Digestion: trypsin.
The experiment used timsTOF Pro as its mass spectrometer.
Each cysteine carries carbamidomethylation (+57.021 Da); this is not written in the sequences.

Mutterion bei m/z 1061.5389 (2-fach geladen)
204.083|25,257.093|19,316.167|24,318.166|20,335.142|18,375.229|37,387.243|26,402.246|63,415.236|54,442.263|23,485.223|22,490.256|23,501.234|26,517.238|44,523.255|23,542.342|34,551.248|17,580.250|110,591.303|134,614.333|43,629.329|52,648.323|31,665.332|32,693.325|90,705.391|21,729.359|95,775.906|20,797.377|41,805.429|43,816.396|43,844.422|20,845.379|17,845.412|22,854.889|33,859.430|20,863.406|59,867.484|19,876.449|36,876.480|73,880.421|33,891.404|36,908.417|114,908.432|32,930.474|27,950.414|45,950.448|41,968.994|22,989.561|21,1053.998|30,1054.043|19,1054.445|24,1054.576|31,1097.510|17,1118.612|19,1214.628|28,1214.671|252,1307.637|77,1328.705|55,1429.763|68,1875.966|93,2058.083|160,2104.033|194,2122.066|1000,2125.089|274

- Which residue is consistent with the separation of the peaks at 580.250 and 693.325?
  Observed 113.075, residue mass 113.084, matched to leucine or isoleucine (L/I).

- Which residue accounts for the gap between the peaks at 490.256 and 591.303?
  Observed difference: 101.047. Matching residue: threonine (T). Residue mass: 101.048.

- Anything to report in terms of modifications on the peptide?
  Yep: oxidation on M2.

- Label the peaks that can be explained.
  - y3 +LDK, 375.23
- y4 +D, 490.26
- y5 +T, 591.30
- y7 +TI, 805.43
- y8 +A, 876.48
- y9 +L, 989.56
- y11 +PQ, 1214.67
- y12 +N, 1328.71
- y13 +T, 1429.76
- y17, 1875.97
- b5, 580.25
- b6 +I, 693.33
- b8 +TN, 908.42
- y8-NH3, 859.43
- b8-CH4SO, 844.42
- b8-NH3, 891.40

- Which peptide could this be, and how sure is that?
  VM[Oxidation]FGEITNPQLATITDLDK
Probability correct: 99%
Likely co-fragmented peptide: MALVAQDSPLFSGSAMDNIR [z=2] - y3 402.25, b6 614.33, b8 816.40, y8 863.41, y9 950.45, y10 1097.51